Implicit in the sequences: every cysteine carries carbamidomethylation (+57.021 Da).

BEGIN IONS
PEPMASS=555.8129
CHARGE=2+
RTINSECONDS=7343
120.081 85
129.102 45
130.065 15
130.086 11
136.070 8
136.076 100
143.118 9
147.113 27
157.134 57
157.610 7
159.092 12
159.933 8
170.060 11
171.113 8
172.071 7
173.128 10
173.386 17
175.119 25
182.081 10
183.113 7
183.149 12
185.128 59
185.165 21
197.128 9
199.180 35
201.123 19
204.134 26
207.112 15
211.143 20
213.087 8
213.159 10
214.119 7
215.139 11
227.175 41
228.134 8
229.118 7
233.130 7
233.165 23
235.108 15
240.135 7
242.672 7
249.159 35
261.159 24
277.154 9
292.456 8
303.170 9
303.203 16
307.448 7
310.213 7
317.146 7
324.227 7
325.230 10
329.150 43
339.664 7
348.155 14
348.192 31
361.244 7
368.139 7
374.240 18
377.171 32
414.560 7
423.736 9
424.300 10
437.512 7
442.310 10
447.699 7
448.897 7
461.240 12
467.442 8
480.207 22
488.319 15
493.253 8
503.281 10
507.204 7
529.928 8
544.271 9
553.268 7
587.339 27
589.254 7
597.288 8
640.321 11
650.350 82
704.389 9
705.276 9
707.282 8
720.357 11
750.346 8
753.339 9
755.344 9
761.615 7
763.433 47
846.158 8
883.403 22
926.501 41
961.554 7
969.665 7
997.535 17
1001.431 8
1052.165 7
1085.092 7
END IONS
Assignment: IAYLFEAVGK [99%]
Modifications: none
Molecular formula: C54H83N11O14
Calculated mass: 1109.6121 Da
Precursor mass error: -0.8 ppm
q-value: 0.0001
Measured neutral mass: 1109.611 Da
Annotation: 120.081 Imm-F, 129.102 y1-H2O, 130.086 y1-NH3, 136.076 Imm-Y, 147.113 y1, 157.134 a2, 185.128 b2, 204.134 y2, 228.134 int(AVG), 303.203 y3, 348.155 int(FEA), 348.192 b3, 374.240 y4, 461.240 int(LFEA), 503.281 y5, 553.268 int(YLFE), 650.350 y6, 763.433 y7, 926.501 y8, 997.535 y9

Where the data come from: Sample conditions: organism: human gut microbiota; material: fecal microbes (stool). Protease: trypsin. Peptides were fragmented with HCD and the spectra were recorded on Orbitrap Fusion.